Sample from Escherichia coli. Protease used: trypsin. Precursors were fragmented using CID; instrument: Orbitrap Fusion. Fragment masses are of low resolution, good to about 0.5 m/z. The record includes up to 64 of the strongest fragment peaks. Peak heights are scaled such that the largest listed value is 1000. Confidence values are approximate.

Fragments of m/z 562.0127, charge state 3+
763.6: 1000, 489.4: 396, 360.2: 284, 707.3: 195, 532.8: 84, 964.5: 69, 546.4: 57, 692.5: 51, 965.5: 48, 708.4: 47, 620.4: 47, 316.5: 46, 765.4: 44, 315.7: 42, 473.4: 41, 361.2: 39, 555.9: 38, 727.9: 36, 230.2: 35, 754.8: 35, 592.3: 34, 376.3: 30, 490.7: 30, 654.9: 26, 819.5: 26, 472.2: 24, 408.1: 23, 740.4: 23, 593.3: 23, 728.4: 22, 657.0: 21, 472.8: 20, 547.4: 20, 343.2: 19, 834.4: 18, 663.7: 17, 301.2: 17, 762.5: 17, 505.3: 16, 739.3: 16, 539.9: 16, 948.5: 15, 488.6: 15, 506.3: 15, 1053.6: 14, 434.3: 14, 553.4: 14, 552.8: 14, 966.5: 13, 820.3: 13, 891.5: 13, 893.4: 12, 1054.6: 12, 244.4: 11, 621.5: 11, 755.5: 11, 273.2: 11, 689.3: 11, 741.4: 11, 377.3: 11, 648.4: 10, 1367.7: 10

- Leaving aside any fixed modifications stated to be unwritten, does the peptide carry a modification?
  Yes, the following: a TMT 6/10/11-plex tag on the N-terminus, a TMT 6/10/11-plex tag on K6 and a TMT 6/10/11-plex tag on K9.

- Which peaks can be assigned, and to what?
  [(489.4, "y4^2"), (707.3, "b5"), (532.8, "b6^2"), (692.5, "y8^2"), (708.4, "b5 M+1"), (620.4, "y3"), (592.3, "b4"), (376.3, "y1"), (654.9, "b8^2"), (657.0, "y7^2"), (621.5, "y3 M+1"), (377.3, "y1 M+1")]

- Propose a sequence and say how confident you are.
  1) (tmt)-AAGYDK(tmt)PFK(tmt)	firm, 99%

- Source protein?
  ADP-L-glycero-D-manno-heptose-6-epimerase (hldD, P67911), residues 285 to 293.

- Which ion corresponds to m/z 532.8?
  Ion: b6^2. m/z: 532.8. Corresponds to the first 6 residues (AAGYDK), charge 2+.

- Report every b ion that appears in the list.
  b4, b5, b6 and b8.